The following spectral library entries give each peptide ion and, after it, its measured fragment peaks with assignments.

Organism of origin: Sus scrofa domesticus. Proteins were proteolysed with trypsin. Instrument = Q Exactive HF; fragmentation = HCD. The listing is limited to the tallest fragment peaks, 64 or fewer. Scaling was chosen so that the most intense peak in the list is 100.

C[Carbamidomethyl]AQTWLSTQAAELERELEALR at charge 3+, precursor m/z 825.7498
175.12;16 y1
187.05;6
204.08;34 a2
204.10;4
212.10;8 int. QT-H2O
213.09;4
217.13;4
227.18;8
230.11;7 int. QT
232.07;25 b2
249.10;7
288.13;7 int. TW
298.21;13
340.26;8
343.11;5 b3-NH3
359.24;17 y3
360.13;32 b3
381.16;4
383.30;8
397.28;12
411.30;47
443.17;10 b4-H2O
443.76;4 y7(2+)
444.16;6 b4-NH3
461.18;12 b4
465.34;5
482.37;5
496.39;8
510.36;23
524.38;18
564.82;7 y9(2+)
567.39;7
601.37;7 y5
623.45;7
629.25;5 b5-H2O
664.87;4 y11(2+)
700.38;8 y12(2+)
730.41;6 y6
736.72;5
742.72;7
764.41;11 y13(2+)
814.93;18 y14(2+)
815.43;22 y14(2+) isotope
840.44;4
849.45;4 y15-H2O(2+)
858.45;100 y15(2+)
905.98;5 y16-H2O(2+)
906.48;7 y16-NH3(2+)
914.99;98 y16(2+)
999.53;8 y17-NH3(2+)
1000.01;7
1008.03;84 y17(2+)
1036.54;4
1049.55;6 y18-H2O(2+)
1058.56;75 y18(2+)
1105.07;4
1113.58;8 y19-H2O(2+)
1114.07;21 y19-NH3(2+)
1122.58;31 y19(2+)
1158.10;5 y20(2+)
1207.55;7
1311.69;5 y11-NH3
1382.73;6 y12-NH3
1542.78;4
ID confidence: 0.99

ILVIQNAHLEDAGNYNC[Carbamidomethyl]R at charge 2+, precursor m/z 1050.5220
175.12;23 y1
199.18;36 a2
213.16;9 int. LV
225.10;9
227.18;100 b2
232.11;9
242.15;11 int. IQ
275.08;9 int. NC[Carbamidomethyl]
314.15;8 int. QNA
318.12;15 y2-NH3
326.24;70 b3
335.15;18 y2
356.19;8 int. IQN
367.20;9
375.13;9
394.13;9
395.12;13
412.14;16
439.33;8 b4
454.30;9 int. LVIQ
469.16;14
564.29;9
612.26;9 y4
616.23;17
619.30;87
660.38;8
674.79;11 y11(2+)
705.81;8
712.28;8
729.32;17
734.33;23
752.47;13 b7
783.33;22 y6
791.35;53
793.35;11
822.85;16 y14-NH3(2+)
831.36;10 y14(2+)
854.36;87 y7
861.53;8 a8
879.38;9 y15-NH3(2+)
879.90;9
887.89;18 y15(2+)
888.40;24 y15(2+) isotope
889.53;23 b8
892.39;36
912.42;10
929.43;8
937.43;18 y16(2+)
963.43;34
969.39;42 y8
1002.61;12 b9
1042.02;23 parent-NH3(2+)
1062.48;10
1098.43;55 y9
1211.51;61 y10
1246.69;14 b11
1348.57;75 y11
1419.61;36 y12
1516.63;10 y13-NH3
1533.66;39 y13
1644.70;19 y14-NH3
1661.71;29 y14
1740.66;8
1774.79;15 y15
ID confidence: 0.99

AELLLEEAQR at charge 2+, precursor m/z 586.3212
84.05;9 imm E-H2O
84.08;7
86.10;100 imm L/I
92.01;7
92.02;4
101.07;6 imm Q
102.06;13 imm E
110.07;3
120.08;9
129.10;13
131.12;9
133.04;4
136.08;7
147.11;3
155.08;5
173.09;25 a2
175.12;24 y1
185.13;5
185.17;17
199.18;17 int. LL-CO
200.10;3 int. AQ
201.09;69 b2
201.12;7
215.14;6 int. EL-CO
216.10;4
225.12;4 int. EL-H2O
226.08;4
226.12;3
227.18;11 int. LL
242.15;4
243.13;7 int. EL
244.09;5
245.08;3
269.15;4
286.15;3 y2-NH3
286.18;3 a3
303.18;3 y2
314.17;43 b3
358.16;5
374.21;12 y3
399.26;4 a4
403.23;4
406.23;4
427.26;6 b4
503.26;16 y4
508.58;6
520.26;3
529.26;4
615.28;3
627.30;3
632.30;39 y5
683.34;4
688.40;4
728.35;4 y6-NH3
743.43;3
745.38;61 y6
788.46;4
813.44;4
858.47;31 y7
928.46;6
958.46;3
961.52;6
971.55;12 y8
1057.51;7
ID confidence: 0.99

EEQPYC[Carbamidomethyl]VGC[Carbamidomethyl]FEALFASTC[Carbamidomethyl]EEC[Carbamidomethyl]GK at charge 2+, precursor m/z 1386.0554
204.09;12
204.13;10 y2
232.11;7
233.13;32 int. PY-CO
241.08;15 b2-H2O
258.11;9 int. EQ
259.09;7 b2
261.12;21 int. PY
278.15;13
330.14;25
364.16;42 y3
369.14;37 b3-H2O
387.15;22 b3
393.16;12
419.13;10 int. C[Carbamidomethyl]EE
421.15;66 int. PYC[Carbamidomethyl]
429.21;20
441.18;8
466.19;10 b4-H2O
475.20;11 y4-H2O
493.21;23 y4
520.23;21
540.25;11
577.24;10 int. PYC[Carbamidomethyl]VG
594.27;7
600.35;7
601.26;11
604.24;7 y5-H2O
622.25;18 y5
629.26;18 b5-H2O
646.27;8
698.28;9
737.27;9 int. PYC[Carbamidomethyl]VGC[Carbamidomethyl]
782.28;41 y6
789.28;9
795.34;7
797.35;9
807.30;11 b6
883.33;43 y7
888.36;7
906.37;15 b7
970.36;94 y8
972.35;14
1013.38;18
1041.40;96 y9
1084.42;16
1170.47;8
1188.47;100 y10
1193.00;13 y20(2+)
1193.48;18
1197.49;10
1248.01;8 y21-H2O(2+)
1301.55;44 y11
1344.58;7
1372.59;40 y12
1501.63;28 y13
1648.70;27 y14
1808.73;15 y15
1865.75;66 y16
1964.83;19 y17
1966.80;11
2124.86;11 y18
2126.83;10
2384.93;7
ID confidence: 0.99

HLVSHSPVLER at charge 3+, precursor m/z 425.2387
88.08;46
89.52;10
92.02;27
102.06;16 imm E
110.07;100 imm H
129.10;41
136.08;39
158.09;11 y1-NH3
175.12;22 y1
227.10;18
240.19;13
244.16;26
255.28;16
273.66;14
281.19;16
287.66;15 b5(2+)
307.19;17 y5(2+)
376.23;12
419.24;22 y7(2+)
429.73;21
437.25;14 b4
453.24;24
453.30;18
453.37;13
512.05;13
516.31;17 y4
556.36;13
613.37;30 y5
614.05;14
1090.21;17
ID confidence: 0.99

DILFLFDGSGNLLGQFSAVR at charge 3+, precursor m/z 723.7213
160.38;2
175.12;11 y1
186.09;4 int. GQ
200.14;3
201.12;42 a2
207.11;5 int. FS-CO
227.18;5 int. IL
229.12;33 b2
231.11;3
233.15;4
233.17;15 int. LF-CO
235.11;5 int. FS
261.16;18 int. LF
342.20;29 b3
345.23;7 y3
376.19;6 int. LFD
432.26;17 y4
449.02;7
449.08;8
489.27;10 b4
561.20;6
576.32;4
579.33;24 y5
633.34;4
636.34;4
648.34;4
674.28;6
707.39;9 y6
747.39;6 y7-NH3
758.13;4
762.36;4
764.40;100 y7
786.39;5
877.49;37 y8
951.07;5
990.58;9 y9
995.61;5
1104.59;4
1105.62;5
1160.07;4
1292.65;6 b12
1305.69;6 y13
1307.31;5
1479.61;5
ID confidence: 0.99